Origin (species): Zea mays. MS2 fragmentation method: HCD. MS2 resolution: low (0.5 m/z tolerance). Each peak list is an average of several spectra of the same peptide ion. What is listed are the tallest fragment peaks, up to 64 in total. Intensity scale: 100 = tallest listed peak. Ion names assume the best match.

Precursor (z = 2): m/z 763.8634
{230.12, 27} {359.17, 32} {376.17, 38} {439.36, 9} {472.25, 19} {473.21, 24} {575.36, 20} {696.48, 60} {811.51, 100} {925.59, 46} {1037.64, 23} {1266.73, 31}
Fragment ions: 696.48 (y(6)), 811.51 (y(7) +D), 1037.64 (y(9) +LL), 1266.73 (y(11) +DN), 376.17 (b(3) +MED), 472.25 (b(4)-H2O), 473.21 (b(4)-NH3), 575.36 (a(5))
Best hit: MEDNLLDFFPSAK (90%)
Molecular formula: C69H103N15O22S; Theoretical neutral mass: 1525.7123 Da; Intensity explained: 74%; Order taken from the database: M1-E2, F8-K13